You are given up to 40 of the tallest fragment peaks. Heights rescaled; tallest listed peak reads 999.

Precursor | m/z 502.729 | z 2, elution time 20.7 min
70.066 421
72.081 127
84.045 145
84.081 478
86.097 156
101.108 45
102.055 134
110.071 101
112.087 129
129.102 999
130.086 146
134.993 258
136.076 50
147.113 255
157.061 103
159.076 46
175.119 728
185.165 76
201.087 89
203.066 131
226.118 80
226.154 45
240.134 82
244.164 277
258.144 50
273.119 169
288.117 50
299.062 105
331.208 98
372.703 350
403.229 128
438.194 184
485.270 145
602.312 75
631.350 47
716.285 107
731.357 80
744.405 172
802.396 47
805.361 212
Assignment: SDAEEQTPK
Confidence in the match: firm
Also possible: none close
PTMs: none
Formula: C40H65N11O19
Cleavages seen: 5 of 8
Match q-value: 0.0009
From protein: Trans-golgi network protein 2 (TGOLN2, A0A1D5QHS8)
Protein's organism: Macaca mulatta
Measured neutral mass: 1003.443 Da
What each peak is:
m/z 147.113: y1
m/z 244.164: y2
m/z 602.312: y5
m/z 731.357: y6
m/z 802.396: y7
m/z 203.066: b2
m/z 129.102: y1-H2O
m/z 130.086: y1-NH3
m/z 226.154: y2-H2O
m/z 70.066: imm P
m/z 84.045: imm E-H2O
m/z 84.081: imm K-NH3
m/z 101.108: imm K
m/z 102.055: imm E

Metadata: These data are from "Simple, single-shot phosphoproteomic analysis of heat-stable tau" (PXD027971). Species listed for the study: Macaca mulatta and Rattus norvegicus. The sample: material: dorsolateral prefrontal cortex; time: 19.5 years of age; age group: aged, low tau phosphorylation; extract: heat-stable fraction, total lysate (unenriched). The peptides come from proteins digested with trypsin. Spectra from Q Exactive.